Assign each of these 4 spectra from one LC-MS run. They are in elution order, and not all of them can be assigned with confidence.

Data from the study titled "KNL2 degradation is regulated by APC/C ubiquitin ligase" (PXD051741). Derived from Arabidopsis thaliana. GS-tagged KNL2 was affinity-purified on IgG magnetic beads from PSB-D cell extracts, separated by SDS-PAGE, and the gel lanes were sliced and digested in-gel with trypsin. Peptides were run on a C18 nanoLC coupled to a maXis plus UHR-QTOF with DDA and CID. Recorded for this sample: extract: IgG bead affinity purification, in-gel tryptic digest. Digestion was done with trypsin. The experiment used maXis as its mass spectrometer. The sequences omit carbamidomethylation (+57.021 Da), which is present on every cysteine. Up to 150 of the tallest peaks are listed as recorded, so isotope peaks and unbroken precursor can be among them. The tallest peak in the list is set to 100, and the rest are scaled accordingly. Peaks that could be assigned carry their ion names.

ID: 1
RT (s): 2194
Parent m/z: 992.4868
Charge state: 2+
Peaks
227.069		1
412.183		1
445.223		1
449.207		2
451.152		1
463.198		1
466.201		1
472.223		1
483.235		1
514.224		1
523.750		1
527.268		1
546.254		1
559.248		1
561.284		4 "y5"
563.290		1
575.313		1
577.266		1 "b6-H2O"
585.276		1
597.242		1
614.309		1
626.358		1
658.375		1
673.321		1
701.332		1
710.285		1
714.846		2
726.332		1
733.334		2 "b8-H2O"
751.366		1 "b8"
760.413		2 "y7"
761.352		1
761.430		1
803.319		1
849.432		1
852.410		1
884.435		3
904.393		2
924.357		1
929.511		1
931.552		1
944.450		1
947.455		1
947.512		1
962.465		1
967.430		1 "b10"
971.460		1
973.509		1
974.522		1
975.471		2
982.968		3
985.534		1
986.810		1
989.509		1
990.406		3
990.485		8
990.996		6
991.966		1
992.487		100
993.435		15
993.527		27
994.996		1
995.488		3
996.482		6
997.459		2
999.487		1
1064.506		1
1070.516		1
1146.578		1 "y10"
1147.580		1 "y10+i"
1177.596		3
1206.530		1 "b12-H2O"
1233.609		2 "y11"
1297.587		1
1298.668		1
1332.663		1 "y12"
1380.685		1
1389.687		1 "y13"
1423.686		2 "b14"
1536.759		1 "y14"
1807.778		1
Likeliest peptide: TSSTAFGVSEAWAKPTESK (highly likely)
Elemental formula: C87H134N22O31
Matched intensity: 8%
Bonds covered: 8 of 18
Residues whose order the peaks leave open: T1-A5, A11-W12, A13-K14, P15-K19

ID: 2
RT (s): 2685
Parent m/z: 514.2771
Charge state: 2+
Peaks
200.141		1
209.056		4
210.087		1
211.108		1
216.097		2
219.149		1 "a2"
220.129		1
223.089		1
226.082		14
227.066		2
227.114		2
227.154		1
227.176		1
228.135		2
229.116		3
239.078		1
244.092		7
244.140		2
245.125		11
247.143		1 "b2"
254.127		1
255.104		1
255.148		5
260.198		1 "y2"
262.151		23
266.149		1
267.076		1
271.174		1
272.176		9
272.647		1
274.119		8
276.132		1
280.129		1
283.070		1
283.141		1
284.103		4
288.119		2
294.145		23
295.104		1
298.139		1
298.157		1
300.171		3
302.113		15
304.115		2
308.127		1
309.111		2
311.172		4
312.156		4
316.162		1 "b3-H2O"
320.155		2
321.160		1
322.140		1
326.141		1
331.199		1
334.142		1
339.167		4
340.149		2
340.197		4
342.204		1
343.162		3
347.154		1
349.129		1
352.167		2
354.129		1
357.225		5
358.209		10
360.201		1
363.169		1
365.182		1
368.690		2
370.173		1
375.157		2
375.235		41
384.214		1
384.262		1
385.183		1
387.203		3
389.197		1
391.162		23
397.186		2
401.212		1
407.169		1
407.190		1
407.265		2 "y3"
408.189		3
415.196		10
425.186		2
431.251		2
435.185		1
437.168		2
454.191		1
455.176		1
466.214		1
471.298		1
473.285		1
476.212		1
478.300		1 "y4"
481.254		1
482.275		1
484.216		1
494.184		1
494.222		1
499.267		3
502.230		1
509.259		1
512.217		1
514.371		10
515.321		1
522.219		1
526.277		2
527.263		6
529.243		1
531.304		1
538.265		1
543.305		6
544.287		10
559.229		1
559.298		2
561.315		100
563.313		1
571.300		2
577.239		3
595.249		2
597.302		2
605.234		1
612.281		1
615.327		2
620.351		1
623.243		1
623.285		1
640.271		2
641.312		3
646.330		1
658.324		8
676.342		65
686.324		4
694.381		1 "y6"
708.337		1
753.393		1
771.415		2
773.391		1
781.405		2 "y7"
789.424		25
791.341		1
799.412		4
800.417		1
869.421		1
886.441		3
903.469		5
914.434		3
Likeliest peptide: VFSTDAFLK (highly likely)
Elemental formula: C49H74N10O14
Matched intensity: 2%
Bonds covered: 5 of 8
Residues whose order the peaks leave open: V1-F2, T4-D5, L8-K9

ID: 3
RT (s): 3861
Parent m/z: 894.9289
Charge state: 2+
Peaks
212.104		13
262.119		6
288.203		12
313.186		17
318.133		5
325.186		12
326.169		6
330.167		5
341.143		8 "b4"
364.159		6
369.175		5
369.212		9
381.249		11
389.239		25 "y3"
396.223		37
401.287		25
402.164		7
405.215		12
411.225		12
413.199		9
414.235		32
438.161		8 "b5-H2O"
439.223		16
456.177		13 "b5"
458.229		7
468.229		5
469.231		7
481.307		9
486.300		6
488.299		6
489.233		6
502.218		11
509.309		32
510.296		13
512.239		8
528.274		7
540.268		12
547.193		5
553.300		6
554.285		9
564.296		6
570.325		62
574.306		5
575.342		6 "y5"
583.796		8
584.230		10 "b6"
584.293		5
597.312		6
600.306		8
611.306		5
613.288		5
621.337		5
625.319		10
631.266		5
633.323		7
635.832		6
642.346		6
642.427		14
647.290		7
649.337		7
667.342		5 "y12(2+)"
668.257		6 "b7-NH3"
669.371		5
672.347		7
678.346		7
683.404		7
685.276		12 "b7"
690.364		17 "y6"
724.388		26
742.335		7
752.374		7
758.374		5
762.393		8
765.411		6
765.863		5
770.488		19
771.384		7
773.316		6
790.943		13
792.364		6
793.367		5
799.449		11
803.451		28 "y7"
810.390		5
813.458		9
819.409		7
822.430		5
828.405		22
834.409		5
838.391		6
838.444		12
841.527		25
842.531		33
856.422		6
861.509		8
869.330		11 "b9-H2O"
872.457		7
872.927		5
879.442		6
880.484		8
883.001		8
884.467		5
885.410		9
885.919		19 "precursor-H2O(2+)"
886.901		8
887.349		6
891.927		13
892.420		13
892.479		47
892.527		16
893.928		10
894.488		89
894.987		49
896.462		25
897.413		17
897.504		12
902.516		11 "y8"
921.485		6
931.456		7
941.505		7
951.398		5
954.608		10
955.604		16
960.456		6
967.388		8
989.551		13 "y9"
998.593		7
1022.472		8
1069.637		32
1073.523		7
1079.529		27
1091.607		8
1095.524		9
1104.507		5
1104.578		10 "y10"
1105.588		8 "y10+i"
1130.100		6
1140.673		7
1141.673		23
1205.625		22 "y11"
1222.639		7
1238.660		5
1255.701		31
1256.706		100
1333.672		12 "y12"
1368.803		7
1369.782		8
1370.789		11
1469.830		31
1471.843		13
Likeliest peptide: [Gln->pyro-Glu]-QAASDQTDSVIDSVLEK (about even); [Gln->pyro-Glu]-QAASDQTDSVLDSVLEK (about even)
Mass alone cannot separate the I and L versions.

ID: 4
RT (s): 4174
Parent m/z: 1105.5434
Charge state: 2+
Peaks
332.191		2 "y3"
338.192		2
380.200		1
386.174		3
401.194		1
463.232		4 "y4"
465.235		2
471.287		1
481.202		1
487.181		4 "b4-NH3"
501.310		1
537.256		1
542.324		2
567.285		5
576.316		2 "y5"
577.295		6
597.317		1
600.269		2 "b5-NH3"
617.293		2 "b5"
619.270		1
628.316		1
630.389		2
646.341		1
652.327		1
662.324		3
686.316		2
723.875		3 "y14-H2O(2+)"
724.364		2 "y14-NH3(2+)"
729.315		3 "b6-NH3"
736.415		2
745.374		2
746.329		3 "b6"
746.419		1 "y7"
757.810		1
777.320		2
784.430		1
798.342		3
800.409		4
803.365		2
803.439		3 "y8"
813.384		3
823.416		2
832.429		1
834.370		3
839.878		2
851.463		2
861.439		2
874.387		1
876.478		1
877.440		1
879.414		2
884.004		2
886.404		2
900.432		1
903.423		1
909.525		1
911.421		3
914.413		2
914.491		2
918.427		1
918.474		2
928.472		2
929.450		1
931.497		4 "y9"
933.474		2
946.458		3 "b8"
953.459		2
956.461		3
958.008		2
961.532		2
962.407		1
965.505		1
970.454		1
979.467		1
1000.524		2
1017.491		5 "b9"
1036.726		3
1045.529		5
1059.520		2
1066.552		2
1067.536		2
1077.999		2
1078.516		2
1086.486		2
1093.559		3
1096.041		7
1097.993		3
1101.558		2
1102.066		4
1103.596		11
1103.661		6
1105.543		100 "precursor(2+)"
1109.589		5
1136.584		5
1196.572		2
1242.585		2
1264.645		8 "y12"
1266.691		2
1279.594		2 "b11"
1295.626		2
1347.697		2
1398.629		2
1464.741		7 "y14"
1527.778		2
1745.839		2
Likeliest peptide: QM[Oxidation]LDLESLAFDQGGLLMANK (almost certain)
Elemental formula: C95H156N24O32S2
Matched intensity: 45%
Bonds covered: 10 of 19
Residues whose order the peaks leave open: Q1-L5, S7-L8, F10-D11, G14-L15, A18-K20